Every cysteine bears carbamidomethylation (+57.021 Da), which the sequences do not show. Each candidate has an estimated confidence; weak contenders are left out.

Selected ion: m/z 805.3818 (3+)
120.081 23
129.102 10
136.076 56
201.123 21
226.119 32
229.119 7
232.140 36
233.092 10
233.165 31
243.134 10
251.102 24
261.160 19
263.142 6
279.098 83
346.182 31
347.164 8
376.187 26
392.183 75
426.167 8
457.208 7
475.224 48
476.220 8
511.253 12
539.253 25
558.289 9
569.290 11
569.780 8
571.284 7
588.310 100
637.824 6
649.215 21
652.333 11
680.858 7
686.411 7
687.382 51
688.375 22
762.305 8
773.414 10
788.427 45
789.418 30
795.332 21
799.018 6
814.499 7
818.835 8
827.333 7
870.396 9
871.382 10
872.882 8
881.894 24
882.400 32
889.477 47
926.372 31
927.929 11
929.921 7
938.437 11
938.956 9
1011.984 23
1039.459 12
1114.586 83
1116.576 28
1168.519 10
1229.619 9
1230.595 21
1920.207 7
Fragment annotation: 232.140 [y2 +GR], 346.182 [y3 +N], 475.224 [y4 +E], 588.310 [y5 +I], 687.382 [y6 +V], 788.427 [y7 +T], 889.477 [y8 +T], 1114.586 [y10 +PQ], 1229.619 [y11 +D], 881.894 [y15^2], 938.437 [y16^2 +L], 1011.984 [y17^2 +F], 279.098 [b2 +YD], 392.183 [b3 +L], 539.253 [b4 +F], 652.333 [b5 +L], 457.208 [y4-H2O], 571.284 [y5-NH3], 929.921 [y16-NH3^2], 1168.519 [b9-NH3], 251.102 [a2], 511.253 [a4], 201.123 [internal LS], 226.119 [internal PQ], 229.119 [internal DL], 233.165 [internal LF-CO], 243.134 [internal IE], 261.160 [internal LF], 376.187 [internal DLF], 120.081 [imm F], 136.076 [imm Y], 882.400 [y15^2 13C]
Top candidate: YDLFLSCDK[Carbamyl]DPQTTVIENGR - 99%
Mods: carbamylation on K9
Chemical formula: C103H160N28O37S
Calculated mass: 2413.1220 Da
Error: +0.7 ppm
Bonds covered: 13 of 19
From protein: Zona pellucida-like domain-containing protein 1 (ZPLD1, Q8TCW7)
Protein's organism: Homo sapiens
Observed mass: 2413.124 Da

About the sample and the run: The sample analysed here came from Homo sapiens. Digestion enzyme: trypsin. Dissociation method: HCD.